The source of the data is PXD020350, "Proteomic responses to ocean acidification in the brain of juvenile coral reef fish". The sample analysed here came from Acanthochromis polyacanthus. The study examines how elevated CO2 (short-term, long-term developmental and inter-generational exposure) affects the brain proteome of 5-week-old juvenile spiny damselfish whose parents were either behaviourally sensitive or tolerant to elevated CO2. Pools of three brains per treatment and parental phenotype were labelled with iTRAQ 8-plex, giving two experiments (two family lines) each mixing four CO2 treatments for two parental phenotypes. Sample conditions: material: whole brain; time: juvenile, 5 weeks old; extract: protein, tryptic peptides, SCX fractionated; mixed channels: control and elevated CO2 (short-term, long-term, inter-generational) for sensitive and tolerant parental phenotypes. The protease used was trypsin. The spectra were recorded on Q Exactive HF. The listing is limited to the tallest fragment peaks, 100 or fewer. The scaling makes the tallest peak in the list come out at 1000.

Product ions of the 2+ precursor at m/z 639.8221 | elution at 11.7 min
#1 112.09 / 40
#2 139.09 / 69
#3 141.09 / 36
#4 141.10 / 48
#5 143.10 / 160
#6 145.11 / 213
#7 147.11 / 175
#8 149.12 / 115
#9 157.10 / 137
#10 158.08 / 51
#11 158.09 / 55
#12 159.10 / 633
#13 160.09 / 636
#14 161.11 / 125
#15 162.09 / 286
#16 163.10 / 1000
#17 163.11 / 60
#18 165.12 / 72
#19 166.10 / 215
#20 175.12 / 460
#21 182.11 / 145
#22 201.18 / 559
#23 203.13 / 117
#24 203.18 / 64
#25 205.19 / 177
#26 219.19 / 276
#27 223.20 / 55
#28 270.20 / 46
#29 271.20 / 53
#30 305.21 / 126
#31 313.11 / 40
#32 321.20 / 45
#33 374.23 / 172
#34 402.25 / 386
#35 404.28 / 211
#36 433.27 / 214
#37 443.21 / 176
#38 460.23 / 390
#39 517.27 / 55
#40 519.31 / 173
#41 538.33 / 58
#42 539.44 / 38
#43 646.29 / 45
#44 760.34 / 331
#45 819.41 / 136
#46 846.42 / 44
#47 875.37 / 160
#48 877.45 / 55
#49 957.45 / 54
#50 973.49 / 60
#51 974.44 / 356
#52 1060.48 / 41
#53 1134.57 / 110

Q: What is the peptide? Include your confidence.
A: [iTRAQ8plex]-VDNGEPMGR
Assignment confidence: 0.98

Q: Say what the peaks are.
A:
* 175.12 = y1
* 460.23 = y4
* 760.34 = y7
* 404.28 = b1
* 443.21 = y4-NH3
* 519.31 = b2
* 875.37 = y8
* 819.41 = b5
* 305.21 = intact tag
* 158.09 = y1-NH3
* 646.29 = y6
* 112.09 = Imm-R-NH3